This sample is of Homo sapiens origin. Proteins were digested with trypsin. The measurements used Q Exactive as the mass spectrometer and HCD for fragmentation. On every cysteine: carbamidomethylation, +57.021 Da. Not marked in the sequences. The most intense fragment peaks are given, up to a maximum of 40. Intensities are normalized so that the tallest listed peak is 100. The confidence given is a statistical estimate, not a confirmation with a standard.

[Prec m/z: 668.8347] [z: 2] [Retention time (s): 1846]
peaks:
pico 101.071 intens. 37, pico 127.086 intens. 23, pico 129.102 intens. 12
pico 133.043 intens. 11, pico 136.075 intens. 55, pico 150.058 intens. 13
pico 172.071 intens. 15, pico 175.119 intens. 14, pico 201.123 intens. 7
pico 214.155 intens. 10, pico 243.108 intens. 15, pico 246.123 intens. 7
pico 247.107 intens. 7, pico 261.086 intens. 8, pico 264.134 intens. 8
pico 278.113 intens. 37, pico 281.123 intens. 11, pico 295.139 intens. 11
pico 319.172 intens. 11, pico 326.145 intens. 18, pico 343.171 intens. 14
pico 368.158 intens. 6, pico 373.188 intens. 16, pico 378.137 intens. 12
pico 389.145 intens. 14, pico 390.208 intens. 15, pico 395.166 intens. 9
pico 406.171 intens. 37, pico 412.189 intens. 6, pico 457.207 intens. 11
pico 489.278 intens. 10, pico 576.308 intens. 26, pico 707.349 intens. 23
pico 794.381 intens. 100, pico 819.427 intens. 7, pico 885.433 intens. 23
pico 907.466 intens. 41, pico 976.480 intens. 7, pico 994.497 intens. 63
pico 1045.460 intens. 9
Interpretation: GNK(carb)SISMSVAGSR (0.90)
Calculated monoisotopic mass: 1335.6565 Da; Matched intensity: 48%; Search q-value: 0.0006; From protein: Keratin, type II cytoskeletal 4 (KRT4, P19013); Species: Homo sapiens; Residues whose order the peaks leave open: G1-N2, G11-S12
Peak annotations: {"b2": 172.071, "y1": 175.119, "int. SI": 201.123, "y3": 319.172, "b3-NH3": 326.145, "b3": 343.171, "y4": 390.208, "b4-H2O": 412.189, "y5": 489.278, "y6": 576.308, "y7": 707.349, "y8": 794.381, "y9": 907.466, "y10-H2O": 976.480, "y10": 994.497}